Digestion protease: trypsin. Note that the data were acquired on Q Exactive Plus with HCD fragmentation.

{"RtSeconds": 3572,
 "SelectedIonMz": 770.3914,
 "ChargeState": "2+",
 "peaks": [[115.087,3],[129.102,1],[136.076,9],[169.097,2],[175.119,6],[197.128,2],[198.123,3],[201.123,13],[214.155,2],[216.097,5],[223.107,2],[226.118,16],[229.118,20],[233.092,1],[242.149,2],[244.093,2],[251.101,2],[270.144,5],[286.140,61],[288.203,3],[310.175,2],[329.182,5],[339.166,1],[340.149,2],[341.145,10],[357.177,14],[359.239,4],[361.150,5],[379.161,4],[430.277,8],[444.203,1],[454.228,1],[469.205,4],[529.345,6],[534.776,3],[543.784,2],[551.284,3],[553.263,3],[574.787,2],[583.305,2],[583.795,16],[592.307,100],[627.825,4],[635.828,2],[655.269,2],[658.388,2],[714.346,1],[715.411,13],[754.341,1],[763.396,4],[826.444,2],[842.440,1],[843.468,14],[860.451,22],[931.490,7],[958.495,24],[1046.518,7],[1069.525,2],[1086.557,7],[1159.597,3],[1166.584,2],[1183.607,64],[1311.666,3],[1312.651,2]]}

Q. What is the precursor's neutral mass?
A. 1538.768 Da = 2 × (m/z − 1.00728).

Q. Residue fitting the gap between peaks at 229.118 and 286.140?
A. Spacing 57.022 -> glycine (G), residue mass 57.021.

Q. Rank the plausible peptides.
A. DLGAPQDQGEVAALR
Reliability: 99%

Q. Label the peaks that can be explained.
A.
175.119	y1 +R
288.203	y2 +L
359.239	y3 +A
430.277	y4 +A
529.345	y5 +V
658.388	y6 +E
715.411	y7 +G
843.468	y8 +Q
958.495	y9 +D
1086.557	y10 +Q
543.784	y10++
1183.607	y11 +P
592.307	y11++
627.825	y12++ +A
1311.666	y13 +G
229.118	b2 +DL
286.140	b3 +G
357.177	b4 +A
454.228	b5 +P
826.444	y8-NH3
1069.525	y10-NH3
534.776	y10-H2O++
1166.584	y11-NH3
583.305	y11-H2O++
583.795	y11-NH3++
339.166	b4-H2O
201.123	a2
329.182	a4
169.097	int. AP
198.123	int. PQ-CO
216.097	int. QD-CO
226.118	int. PQ
242.149	int. LGA
244.093	int. QD
341.145	int. PQD
469.205	int. PQDQ
655.269	int. PQDQGE